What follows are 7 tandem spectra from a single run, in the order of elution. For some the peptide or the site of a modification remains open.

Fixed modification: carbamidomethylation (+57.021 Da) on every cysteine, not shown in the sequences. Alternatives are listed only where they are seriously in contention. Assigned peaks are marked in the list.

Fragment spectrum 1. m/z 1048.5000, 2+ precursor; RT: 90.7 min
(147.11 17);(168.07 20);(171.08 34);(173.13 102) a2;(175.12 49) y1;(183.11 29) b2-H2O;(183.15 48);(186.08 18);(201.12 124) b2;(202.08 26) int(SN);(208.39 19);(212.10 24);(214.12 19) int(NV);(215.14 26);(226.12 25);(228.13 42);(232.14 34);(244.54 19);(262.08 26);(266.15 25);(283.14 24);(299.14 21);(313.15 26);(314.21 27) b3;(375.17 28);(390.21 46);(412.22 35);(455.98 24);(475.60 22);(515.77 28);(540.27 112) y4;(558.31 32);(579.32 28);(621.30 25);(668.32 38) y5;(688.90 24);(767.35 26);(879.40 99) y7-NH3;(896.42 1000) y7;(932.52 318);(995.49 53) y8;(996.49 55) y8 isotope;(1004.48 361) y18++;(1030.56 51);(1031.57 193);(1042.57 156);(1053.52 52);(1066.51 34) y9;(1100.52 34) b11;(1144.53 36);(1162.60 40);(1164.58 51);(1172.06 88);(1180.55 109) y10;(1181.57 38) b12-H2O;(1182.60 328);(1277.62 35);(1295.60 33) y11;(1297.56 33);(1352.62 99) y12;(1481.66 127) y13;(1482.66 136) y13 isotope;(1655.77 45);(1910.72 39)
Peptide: SLLSNVEGDNAVPMQHNNR at M+1 (prob. 90%)
Observed mass: 2094.985 Da (M+1 peak)
Order taken from the database: S4-V6, P13-M14, H16-N18

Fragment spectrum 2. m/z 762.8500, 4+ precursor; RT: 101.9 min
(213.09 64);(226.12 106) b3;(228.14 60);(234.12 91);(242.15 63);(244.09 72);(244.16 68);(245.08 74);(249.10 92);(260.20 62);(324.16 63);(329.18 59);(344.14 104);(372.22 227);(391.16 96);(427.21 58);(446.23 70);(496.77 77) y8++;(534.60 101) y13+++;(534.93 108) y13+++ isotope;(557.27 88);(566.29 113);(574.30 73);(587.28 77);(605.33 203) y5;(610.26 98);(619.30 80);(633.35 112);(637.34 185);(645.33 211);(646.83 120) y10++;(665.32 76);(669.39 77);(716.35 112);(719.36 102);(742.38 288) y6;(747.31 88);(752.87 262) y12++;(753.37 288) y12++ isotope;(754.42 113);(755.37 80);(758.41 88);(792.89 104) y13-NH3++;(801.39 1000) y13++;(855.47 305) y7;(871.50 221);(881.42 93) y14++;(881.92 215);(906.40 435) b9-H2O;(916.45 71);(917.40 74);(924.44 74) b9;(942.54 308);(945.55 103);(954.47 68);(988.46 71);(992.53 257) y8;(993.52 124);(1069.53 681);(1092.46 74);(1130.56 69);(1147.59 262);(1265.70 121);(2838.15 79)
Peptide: GAPETLHSMFSQCPPDYHHIHTEISR at M+1 (prob. 55%); GAPETLHSMFSQ(deam)CPPDYHHIHTEISR (prob. 30%)
Observed mass: 3047.371 Da (M+1 peak)

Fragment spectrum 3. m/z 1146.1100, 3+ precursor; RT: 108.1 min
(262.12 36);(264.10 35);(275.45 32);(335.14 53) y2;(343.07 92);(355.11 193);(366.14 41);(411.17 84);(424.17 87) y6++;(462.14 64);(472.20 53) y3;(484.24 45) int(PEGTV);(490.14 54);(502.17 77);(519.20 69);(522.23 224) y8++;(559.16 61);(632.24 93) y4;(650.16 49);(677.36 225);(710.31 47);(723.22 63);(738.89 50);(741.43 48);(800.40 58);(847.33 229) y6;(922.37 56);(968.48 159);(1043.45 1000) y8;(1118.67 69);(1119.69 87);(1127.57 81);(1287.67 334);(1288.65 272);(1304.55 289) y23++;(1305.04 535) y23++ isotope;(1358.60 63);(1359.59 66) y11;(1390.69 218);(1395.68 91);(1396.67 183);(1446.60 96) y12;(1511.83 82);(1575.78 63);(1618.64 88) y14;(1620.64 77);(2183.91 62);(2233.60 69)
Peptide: (ac)-M(ox)DGCFCPEGTVYDDIGDSGCVPVSQCHCR (prob. 90%)
Observed mass: 3435.308 Da
Order taken from the database: M1-C6, P7-I15, G16-D17, G19-V21, P22-V23, S24-Q25, C28-R29

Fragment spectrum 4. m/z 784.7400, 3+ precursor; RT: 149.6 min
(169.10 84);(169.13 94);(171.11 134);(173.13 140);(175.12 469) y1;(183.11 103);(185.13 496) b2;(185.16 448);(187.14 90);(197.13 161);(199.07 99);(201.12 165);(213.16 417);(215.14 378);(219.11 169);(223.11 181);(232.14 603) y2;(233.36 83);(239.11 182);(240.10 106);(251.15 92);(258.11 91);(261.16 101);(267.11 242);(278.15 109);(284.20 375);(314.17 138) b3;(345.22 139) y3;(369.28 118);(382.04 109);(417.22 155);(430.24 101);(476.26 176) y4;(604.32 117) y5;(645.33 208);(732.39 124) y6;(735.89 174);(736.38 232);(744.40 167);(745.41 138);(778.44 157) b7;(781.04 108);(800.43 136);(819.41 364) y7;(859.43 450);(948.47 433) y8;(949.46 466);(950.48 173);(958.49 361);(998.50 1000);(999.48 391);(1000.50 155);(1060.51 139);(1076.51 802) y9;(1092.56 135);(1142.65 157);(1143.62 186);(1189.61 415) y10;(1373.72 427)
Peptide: IAEITHLQQQLQESQQMLGR at M+1 (prob. 40%); IAEITHLQ(deam)QQLQESQQMLGR (prob. 15%); IAEITHLQQQ(deam)LQESQQMLGR (prob. 15%); IAEITHLQQ(deam)QLQESQQMLGR (prob. 15%)
Observed mass: 2351.198 Da (M+1 peak)

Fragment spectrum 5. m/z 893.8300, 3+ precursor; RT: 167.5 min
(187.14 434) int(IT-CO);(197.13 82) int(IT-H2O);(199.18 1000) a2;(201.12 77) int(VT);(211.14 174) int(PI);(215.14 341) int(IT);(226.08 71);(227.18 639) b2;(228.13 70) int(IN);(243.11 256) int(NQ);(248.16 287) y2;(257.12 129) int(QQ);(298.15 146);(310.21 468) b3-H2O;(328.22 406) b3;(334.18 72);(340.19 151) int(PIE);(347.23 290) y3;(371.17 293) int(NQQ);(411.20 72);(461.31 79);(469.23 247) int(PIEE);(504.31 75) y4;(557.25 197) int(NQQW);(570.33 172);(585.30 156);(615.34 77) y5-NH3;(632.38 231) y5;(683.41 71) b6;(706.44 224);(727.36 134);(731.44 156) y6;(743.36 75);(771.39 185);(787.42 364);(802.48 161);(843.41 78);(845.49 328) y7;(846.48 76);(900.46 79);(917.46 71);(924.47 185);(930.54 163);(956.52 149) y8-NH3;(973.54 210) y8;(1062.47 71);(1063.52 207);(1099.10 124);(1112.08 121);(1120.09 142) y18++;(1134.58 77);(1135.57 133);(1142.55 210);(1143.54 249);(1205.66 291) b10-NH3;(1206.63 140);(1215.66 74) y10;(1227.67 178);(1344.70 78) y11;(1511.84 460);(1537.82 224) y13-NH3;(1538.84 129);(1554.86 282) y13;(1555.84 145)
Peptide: LITINQQWKPIEELQNVQR(cit)VTK (prob. 65%); LITINQQWKPIEELQNVQ(deam)RVTK (prob. 35%)
Observed mass: 2678.468 Da

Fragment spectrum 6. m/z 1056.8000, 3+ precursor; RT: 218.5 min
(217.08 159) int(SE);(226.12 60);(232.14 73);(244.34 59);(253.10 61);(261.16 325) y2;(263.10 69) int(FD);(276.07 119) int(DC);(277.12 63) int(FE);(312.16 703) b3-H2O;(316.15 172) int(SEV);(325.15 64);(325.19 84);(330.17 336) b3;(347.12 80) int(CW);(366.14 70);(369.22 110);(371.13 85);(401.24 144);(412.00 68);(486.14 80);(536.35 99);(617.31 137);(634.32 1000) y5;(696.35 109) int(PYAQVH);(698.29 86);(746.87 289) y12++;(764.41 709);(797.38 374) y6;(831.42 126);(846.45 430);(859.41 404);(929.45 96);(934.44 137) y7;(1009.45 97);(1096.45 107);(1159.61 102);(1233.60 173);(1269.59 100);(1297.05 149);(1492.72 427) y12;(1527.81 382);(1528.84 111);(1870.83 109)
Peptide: ISEVFDCWFESGSMPYAQVHYPFENK at M+1 (prob. 60%)
Observed mass: 3167.378 Da (M+1 peak)

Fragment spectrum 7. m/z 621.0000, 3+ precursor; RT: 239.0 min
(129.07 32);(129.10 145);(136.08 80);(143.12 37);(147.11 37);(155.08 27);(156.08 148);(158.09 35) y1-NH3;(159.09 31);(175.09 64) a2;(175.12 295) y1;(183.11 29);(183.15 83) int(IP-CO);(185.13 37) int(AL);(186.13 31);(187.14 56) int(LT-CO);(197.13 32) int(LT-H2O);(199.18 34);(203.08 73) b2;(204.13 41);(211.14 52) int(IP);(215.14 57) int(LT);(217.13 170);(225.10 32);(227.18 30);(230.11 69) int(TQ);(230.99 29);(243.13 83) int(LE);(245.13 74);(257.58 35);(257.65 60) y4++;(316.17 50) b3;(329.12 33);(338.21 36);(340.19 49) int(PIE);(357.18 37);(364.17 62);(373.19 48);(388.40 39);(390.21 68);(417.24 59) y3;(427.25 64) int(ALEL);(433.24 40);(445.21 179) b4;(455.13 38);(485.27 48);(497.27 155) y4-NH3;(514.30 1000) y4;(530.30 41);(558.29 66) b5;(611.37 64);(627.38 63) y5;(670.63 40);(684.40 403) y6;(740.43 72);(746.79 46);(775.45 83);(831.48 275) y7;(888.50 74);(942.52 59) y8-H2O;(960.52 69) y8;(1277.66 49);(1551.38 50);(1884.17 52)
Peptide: MALELLTQEFGIPIER at M+1 (prob. 65%); MALELLTQ(deam)EFGIPIER (prob. 25%)
Observed mass: 1859.978 Da (M+1 peak)

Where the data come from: Biological source: Homo sapiens. The sample: material: colon mucosa biopsy (sigmoid); clinical group: healthy control; method: nanoLC C18, Q Exactive Plus, positive DDA, label-free. The proteins were cleaved with trypsin. The fragmentation method was HCD.